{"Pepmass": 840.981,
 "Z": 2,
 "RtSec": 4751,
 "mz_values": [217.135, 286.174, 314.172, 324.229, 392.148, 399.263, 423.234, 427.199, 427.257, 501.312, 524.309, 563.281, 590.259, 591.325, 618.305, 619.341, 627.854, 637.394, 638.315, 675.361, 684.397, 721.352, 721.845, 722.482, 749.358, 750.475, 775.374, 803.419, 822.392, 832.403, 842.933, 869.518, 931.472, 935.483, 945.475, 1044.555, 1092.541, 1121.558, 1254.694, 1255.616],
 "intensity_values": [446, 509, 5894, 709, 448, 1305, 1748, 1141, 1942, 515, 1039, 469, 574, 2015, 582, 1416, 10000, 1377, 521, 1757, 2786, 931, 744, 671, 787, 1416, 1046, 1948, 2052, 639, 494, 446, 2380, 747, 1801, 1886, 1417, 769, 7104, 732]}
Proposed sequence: AELLPLLQQC[Propionamide]QVVR
Estimated probability: 99%
Alternatives: none
Chemical formula: C74H129N21O21S
Calculated monoisotopic mass: 1679.9393 Da
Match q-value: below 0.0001
Protein match: Ribonuclease inhibitor (RNH1, P13489)
Taxon: Homo sapiens
Peaks accounted for: a(3) = 286.17, b(3) = 314.17, int(LLP) = 324.23, a(4) = 399.26, b(4) = 427.26, y(4) = 501.31, b(5) = 524.31, y(10)-NH3²⁺ = 619.34, y(10)²⁺ = 627.85, b(6) = 637.39, y(5) = 675.36, y(11)²⁺ = 684.40, a(7) = 722.48, b(7) = 750.48, y(6) = 803.42, y(7) = 931.47, y(8) = 1044.56, y(10) = 1254.69

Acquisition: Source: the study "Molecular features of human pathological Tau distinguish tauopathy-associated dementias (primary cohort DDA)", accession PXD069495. Species sampled: Homo sapiens. Sample details: material: cerebral cortex; clinical group: chronic traumatic encephalopathy; extract: sarkosyl-insoluble fraction. Digestion: trypsin. The instrument in this experiment was timsTOF Pro.